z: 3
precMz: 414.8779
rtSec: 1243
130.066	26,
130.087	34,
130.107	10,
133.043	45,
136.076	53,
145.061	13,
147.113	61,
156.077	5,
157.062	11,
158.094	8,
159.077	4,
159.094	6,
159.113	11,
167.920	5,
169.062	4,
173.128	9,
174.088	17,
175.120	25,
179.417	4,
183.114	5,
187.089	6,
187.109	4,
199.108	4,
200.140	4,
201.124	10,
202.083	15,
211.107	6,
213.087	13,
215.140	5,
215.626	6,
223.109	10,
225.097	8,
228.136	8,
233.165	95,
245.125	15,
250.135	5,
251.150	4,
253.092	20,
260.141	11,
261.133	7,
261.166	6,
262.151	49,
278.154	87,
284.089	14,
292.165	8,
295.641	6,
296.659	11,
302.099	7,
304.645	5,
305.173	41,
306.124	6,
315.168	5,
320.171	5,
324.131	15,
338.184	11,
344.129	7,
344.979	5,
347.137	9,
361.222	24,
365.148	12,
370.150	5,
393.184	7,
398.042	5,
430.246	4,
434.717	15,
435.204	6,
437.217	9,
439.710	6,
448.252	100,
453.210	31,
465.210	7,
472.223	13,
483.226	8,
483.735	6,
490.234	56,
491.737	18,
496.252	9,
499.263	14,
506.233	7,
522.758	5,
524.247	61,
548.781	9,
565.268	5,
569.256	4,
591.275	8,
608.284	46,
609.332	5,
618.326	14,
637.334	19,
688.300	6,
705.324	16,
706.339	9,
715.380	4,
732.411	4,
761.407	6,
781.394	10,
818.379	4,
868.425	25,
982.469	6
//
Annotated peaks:
- y1, 147.113
- y2, 278.154
- y3, 393.184
- y4, 490.234
- y5, 618.326
- y6, 781.394
- y7, 868.425
- y7^2+, 434.717
- y8, 982.469
- y8^2+, 491.737
- y1-NH3, 130.087
- y2-H2O, 260.141
- y4-H2O, 472.223
- y8-NH3^2+, 483.226
- a2, 233.165
- internal INS, 315.168
- internal PDM, 344.129
- internal NSY-H2O, 347.137
- internal NSY, 365.148
- imm(Y), 136.076
Sequence: FINSYKPDMK, 99%
Modifications: none; Monoisotopic mass: 1241.6114 Da; Precursor neutral mass: 1241.612 Da; Stretches of unproven order: F1-I2
Further peaks fit a co-eluting peptide: SIHDALC[Carbamidomethyl]SVSR (3+), giving y1 175.120, b2 201.124, y2 262.151, b3 338.184, y3 361.222, y4 448.252, b4 453.210, b5 524.247, y5 608.284, b6 637.334

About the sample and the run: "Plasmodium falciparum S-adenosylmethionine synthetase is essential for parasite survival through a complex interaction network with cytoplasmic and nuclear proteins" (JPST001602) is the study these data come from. Cleaved with trypsin. Which fragmentation method? HCD.